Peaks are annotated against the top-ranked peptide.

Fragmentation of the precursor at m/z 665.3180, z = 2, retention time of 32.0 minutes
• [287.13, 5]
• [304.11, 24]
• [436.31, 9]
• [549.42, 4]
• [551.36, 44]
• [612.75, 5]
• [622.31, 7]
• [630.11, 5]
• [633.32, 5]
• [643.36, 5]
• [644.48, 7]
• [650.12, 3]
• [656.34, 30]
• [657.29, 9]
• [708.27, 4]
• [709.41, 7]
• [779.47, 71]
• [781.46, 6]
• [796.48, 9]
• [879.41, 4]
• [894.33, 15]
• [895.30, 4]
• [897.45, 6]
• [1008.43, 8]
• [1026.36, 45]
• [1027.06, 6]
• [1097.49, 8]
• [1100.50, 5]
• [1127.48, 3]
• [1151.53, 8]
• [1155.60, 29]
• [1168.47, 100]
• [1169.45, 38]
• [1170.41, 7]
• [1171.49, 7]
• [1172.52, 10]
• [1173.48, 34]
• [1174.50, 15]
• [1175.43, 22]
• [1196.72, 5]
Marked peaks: 287.13 is y2-NH3 | 304.11 is y2 | 436.31 is b1 | 551.36 is b2 | 622.31 is b3 | 656.34 is prec-H2O 2+ | 708.27 is y6 | 709.41 is b4 | 779.47 is y7 | 796.48 is b5 | 879.41 is b6-H2O | 894.33 is y8 | 895.30 is y8 isotope | 897.45 is b6 | 1008.43 is b7-H2O | 1026.36 is b7 | 1127.48 is a8 | 1155.60 is b8
Best hit: [+304.2071]-MDASSTEER
Reliability: near certain, 99%
Precursor mass error: +0.9 ppm; Protein: Secretagogin (Scgn, Q91WD9); Position in protein: 190-198; Species: Mus musculus

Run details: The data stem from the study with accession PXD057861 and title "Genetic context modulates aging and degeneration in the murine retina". The sample was prepared from Mus musculus. Half retinas extracted in methanol:acetonitrile:water, protein pellets resolubilized, reduced, alkylated, trypsin digested, C18 cleaned, TMTpro 16-plex labelled with pooled carrier; nanoLC 180 min on Orbitrap Eclipse with FAIMS, SPS MS3 real-time search, positive mode. The sample: material: retina; mixed conditions: nine mouse strains at 4, 12 and 18 months, both sexes, plus pooled carrier channel. The sample was digested using trypsin. For these measurements the instrument was Orbitrap Eclipse and fragmentation was done by CID. Low-resolution MS/MS; allow 0.5 m/z on fragment masses.